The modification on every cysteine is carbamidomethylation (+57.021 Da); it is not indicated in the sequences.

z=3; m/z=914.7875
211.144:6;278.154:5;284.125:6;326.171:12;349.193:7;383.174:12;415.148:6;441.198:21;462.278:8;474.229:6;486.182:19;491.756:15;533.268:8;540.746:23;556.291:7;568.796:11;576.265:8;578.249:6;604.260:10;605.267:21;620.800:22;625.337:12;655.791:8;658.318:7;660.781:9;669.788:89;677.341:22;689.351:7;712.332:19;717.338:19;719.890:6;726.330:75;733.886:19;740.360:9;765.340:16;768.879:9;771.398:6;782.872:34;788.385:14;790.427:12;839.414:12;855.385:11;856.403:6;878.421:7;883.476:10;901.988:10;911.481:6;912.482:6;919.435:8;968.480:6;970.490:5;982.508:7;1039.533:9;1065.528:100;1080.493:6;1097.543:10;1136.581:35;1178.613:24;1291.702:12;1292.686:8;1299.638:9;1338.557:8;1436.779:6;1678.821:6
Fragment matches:
  1065.53 y9
  669.79 b11²⁺
  726.33 b12²⁺
  782.87 b13²⁺
  1178.61 y10
  540.75 b9²⁺
  677.34 b12-H3PO4²⁺
  620.80 b11-H3PO4²⁺
  441.20 int PIDD
  605.27 b10²⁺
  733.89 b13-H3PO4²⁺
  765.34 b6
  491.76 b9-H3PO4²⁺
  383.17 b6²⁺
  1291.70 y11
  326.17 int PID
  625.34 y5
  790.43 b14-H3PO4²⁺
  839.41 b14²⁺
  855.39 y7
  604.26 int PIDDY
  660.78 b11-H2O²⁺
  740.36 y6
  462.28 y4
  1338.56 b11
  533.27 y9²⁺
  576.27 b4-NH3
  878.42 b7
  982.51 b9-H3PO4
  349.19 y3
  1080.49 b9
  968.48 y8
  474.23 b8-H2O²⁺
  211.14 int LP
  278.15 y2
Assignment: RRS[Phospho]LGDISDEELLLPIDDYLAMK - 95%
Modifications: phosphorylation on S3; Formula: C116H193N30O42PS; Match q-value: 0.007; Observed mass: 2741.341 Da; Residues whose order the peaks leave open: R1-D6, S8-D9, M22-K23

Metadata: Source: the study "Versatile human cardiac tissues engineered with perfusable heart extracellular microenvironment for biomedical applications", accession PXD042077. Source species: Sus scrofa domesticus. Porcine hearts decellularized and processed to ECM hydrogel; bottom-up proteomics digestion; LC-MS/MS on Q Exactive HF. Sample details: material: decellularized heart extracellular matrix hydrogel. Protease: trypsin. Instrument: Q Exactive HF; fragmentation: HCD.